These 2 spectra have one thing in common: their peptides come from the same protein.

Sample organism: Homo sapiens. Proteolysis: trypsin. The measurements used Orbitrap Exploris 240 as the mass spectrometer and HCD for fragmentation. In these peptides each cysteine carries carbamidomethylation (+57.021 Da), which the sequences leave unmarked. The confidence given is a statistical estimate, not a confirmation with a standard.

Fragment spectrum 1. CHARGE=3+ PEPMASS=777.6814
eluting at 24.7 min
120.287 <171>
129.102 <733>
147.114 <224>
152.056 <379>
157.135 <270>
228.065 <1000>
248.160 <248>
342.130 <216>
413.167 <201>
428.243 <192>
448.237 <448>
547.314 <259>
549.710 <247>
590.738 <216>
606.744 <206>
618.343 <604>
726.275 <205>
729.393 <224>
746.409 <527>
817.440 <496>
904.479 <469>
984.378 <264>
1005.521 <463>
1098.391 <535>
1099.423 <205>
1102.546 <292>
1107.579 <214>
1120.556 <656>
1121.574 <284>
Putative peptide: TKSDM[Oxidation]M[Oxidation]EENIDTSAQAVAETK
Confidence in the match: 99%
Not ruled out: none
Identified fragments: 129.10 [y1-H2O], 147.11 [y1], 248.16 [y2], 448.24 [y4], 547.31 [y5], 549.71 [b9²⁺], 618.34 [y6], 726.28 [b6], 746.41 [y7], 817.44 [y8], 904.48 [y9], 984.38 [b8], 1005.52 [y10], 1098.39 [b9], 1102.55 [y11-H2O], 1120.56 [y11]

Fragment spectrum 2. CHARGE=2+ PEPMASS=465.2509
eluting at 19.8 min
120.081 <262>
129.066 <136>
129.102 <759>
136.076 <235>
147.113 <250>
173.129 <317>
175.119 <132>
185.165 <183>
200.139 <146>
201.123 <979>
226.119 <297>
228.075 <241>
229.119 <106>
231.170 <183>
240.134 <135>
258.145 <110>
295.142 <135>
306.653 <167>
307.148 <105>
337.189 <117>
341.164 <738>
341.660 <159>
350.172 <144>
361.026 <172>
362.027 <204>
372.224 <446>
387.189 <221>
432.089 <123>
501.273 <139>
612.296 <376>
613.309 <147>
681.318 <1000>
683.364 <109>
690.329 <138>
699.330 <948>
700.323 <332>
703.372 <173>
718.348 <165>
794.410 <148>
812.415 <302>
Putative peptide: KEEPQSIV
Confidence in the match: 98%
Not ruled out: none
Identified fragments: 173.13 [int SI-CO], 201.12 [int SI], 226.12 [int PQ], 231.17 [y2], 240.13 [b2-H2O], 258.15 [b2], 306.65 [b5²⁺], 341.16 [b6-H2O²⁺], 341.66 [b6-NH3²⁺], 350.17 [b6²⁺], 387.19 [b3], 612.30 [b5], 681.32 [b6-H2O], 699.33 [b6], 794.41 [b7-H2O], 812.42 [b7]

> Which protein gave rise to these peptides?
High mobility group nucleosome-binding domain-containing protein 5 (HMGN5, P82970).

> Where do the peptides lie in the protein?
TKSDMMEENIDTSAQAVAETK (47-67), KEEPQSIV (275-282).

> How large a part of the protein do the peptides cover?
Covered: 29 of 282 residues = 10%.